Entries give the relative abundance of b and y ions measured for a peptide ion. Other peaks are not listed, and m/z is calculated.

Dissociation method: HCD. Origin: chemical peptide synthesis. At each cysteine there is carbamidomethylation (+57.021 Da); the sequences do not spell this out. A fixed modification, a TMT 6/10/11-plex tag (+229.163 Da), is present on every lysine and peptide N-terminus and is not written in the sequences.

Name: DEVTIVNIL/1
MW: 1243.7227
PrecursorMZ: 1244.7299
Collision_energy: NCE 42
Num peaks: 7
345.197 53 b1
474.240 100 b2
573.308 51 b3
674.356 48 b4
787.440 10 b5
886.508 3 b6
1000.551 1 b7

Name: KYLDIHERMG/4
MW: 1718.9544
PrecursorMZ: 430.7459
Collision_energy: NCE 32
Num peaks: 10
294.218 2 b1++
315.145 38 y5++
363.181 5 y3
371.687 16 y6++
375.749 6 b2++
432.291 6 b3++
489.805 100 b4++
492.223 26 y4
546.347 6 b5++
629.282 12 y5

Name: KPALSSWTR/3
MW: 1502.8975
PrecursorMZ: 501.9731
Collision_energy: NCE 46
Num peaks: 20
175.119 100 y1
276.167 14 y2
294.218 25 b1++
342.744 8 b2++
378.263 47 b3++
434.805 34 b4++
462.246 8 y3
478.321 36 b5++
521.837 15 b6++
549.278 11 y4
587.428 26 b1
636.310 24 y5
665.400 2 b8++
684.481 3 b2
749.394 13 y6
755.518 6 b3
820.431 18 y7
868.602 3 b4
917.484 76 y8
955.634 3 b5

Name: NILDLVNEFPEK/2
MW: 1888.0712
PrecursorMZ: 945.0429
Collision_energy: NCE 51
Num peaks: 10
344.213 100 b1
376.276 18 y1
457.297 29 b2
505.318 4 y2
570.381 12 b3
602.371 11 y3
685.408 59 b4
749.440 1 y4
798.492 6 b5
897.561 1 b6

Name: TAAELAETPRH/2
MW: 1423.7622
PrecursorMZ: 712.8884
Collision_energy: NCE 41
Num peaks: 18
156.077 100 y1
331.218 17 b1
402.255 14 b2
409.231 7 y3
473.292 14 b3
510.278 9 y4
602.335 36 b4
635.354 8 b10++
639.321 2 y5
710.358 3 y6
715.419 21 b5
786.456 18 b6
823.442 5 y7
915.498 17 b7
952.485 2 y8
1016.546 5 b8
1023.522 3 y9
1094.559 4 y10

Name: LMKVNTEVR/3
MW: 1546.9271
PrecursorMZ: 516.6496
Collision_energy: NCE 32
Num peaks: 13
175.119 18 y1
274.187 54 y2
343.254 4 b1
416.280 4 b3++
465.814 5 b4++
522.836 9 b5++
537.827 2 y7++
573.359 11 b6++
603.347 8 y8++
618.321 2 y5
637.881 100 b7++
687.415 15 b8++
717.389 2 y6

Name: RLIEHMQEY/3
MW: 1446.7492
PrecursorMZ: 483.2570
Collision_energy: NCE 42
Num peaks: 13
182.081 34 y1
193.639 3 b1++
250.181 3 b2++
306.723 5 b3++
371.245 81 b4++
386.271 9 b1
439.774 100 b5++
499.355 4 b2
505.294 11 b6++
569.324 4 b7++
612.439 6 b3
741.482 48 b4
878.541 14 b5

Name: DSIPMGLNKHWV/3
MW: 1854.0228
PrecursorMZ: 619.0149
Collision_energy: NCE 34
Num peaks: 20
118.086 2 y1
304.166 13 y2
345.197 19 b1
399.745 3 y4++
432.229 28 b2
441.224 13 y3
456.766 2 y5++
541.819 4 y7++
545.313 100 b3
655.866 8 y9++
707.910 76 b9++
773.406 12 b5
776.440 23 b10++
798.482 4 y4
830.428 27 b6
912.525 7 y5
943.512 6 b7
1057.555 4 b8
1082.631 8 y7
1310.724 2 y9

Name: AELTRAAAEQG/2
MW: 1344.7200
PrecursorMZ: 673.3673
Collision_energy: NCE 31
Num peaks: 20
204.098 13 y2
301.207 14 b1
333.140 4 y3
400.745 10 b5++
404.178 2 y4
430.250 18 b2
436.264 8 b6++
471.782 9 b7++
507.301 9 b8++
543.334 5 b3
571.822 100 b9++
635.851 80 b10++
644.382 5 b4
702.353 5 y7
803.401 6 y8
916.485 14 y9
942.557 3 b7
1013.594 4 b8
1045.527 11 y10
1142.637 4 b9